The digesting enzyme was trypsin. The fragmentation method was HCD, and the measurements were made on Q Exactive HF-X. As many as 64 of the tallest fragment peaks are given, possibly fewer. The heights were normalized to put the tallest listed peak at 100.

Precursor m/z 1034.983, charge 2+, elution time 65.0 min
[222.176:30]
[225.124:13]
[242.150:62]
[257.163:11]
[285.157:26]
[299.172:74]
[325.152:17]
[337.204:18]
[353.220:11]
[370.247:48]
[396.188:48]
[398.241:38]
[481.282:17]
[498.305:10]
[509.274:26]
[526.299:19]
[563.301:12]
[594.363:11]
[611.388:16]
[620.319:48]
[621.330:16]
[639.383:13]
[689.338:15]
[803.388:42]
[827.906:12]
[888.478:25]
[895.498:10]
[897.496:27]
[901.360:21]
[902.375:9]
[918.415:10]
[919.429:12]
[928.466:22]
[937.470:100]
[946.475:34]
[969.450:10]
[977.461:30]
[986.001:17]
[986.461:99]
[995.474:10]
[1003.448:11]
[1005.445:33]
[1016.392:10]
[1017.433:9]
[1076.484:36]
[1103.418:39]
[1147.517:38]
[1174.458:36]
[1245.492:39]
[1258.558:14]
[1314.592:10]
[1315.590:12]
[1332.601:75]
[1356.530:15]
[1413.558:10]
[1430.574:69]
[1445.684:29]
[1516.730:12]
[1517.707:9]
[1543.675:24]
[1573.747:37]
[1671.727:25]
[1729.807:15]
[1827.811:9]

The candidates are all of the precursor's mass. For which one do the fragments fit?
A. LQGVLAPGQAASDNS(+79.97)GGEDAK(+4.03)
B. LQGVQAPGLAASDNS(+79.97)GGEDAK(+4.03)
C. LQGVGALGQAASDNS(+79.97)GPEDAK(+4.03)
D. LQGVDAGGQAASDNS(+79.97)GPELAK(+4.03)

Choice C, LQGVGALGQAASDNS(+79.97)GPEDAK(+4.03). Totals of matched b and y ions: 7 for A, 9 for B, 19 for C and 6 for D.

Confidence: 0.99
Labelled peaks:
mz,ion
222.176,y2
225.124,b2-17
242.150,b2
285.157,int. QGV
299.172,b3
337.204,y3
370.247,a4
398.241,b4
498.305,a6
509.274,b6-17
526.299,b6
563.301,y5
611.388,a7
620.319,y6
639.383,b7
689.338,y7-98
803.388,y8-98
895.498,b10
901.360,y8
918.415,y9-98
986.001,precursor-98^2+
1005.445,y10-98
1016.392,y9
1076.484,y11-98
1103.418,y10
1147.517,y12-98
1174.458,y11
1245.492,y12
1332.601,y14-98
1356.530,y13-17
1413.558,y14-17
1430.574,y14
1445.684,y15-98
1516.730,y16-98
1543.675,y15
1573.747,y17-98
1671.727,y17
1827.811,y19